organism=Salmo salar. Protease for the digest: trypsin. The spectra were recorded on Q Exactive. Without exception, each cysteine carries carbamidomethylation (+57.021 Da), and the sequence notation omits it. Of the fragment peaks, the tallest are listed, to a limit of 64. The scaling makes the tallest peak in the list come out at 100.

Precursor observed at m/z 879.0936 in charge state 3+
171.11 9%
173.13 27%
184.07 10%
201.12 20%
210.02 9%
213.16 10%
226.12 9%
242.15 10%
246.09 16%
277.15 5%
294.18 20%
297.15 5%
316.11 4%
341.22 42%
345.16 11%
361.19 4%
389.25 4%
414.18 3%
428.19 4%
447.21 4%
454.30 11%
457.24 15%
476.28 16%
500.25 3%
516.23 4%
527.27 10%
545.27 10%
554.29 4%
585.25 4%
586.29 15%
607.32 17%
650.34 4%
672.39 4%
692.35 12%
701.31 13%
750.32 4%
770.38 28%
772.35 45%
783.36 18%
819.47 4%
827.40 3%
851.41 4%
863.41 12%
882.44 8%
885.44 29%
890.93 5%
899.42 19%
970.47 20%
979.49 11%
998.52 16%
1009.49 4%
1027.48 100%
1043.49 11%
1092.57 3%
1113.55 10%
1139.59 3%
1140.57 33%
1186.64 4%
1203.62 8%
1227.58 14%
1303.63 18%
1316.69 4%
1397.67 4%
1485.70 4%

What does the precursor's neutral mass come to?
2634.259 Da, i.e. (m/z − 1.00728) × 3.

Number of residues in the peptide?
Peptide length = 24 residues.

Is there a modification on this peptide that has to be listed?
No modification to report.

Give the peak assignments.
a2 173.13
b2 201.12
PAG internal 226.12
y2-NH3 277.15
y2 294.18
PAGA internal 297.15
ADE internal 316.11
MNV internal 345.16
NVF internal 361.19
b4-H2O 428.19
y3 457.24
b5-H2O 527.27
b5 545.27
y4 586.29
y5 701.31
y6 772.35
y7 885.44
y17^2 890.93
y8 998.52
y9 1113.55
y10 1227.58
y12 1397.67

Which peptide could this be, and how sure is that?
SIMNVFYPAGASGLNDLIADEYFK
Reliability: secure, 99%
Competing matches: none close

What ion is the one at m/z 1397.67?
The ion observed at m/z 1397.67 is y12. It represents the last 12 residues (GLNDLIADEYFK), charge 1+.

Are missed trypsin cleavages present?
No site was missed.

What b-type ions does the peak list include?
b2 and b5.

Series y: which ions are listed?
y2, y3, y4, y5, y6, y7, y8, y9, y10, y12 and y17.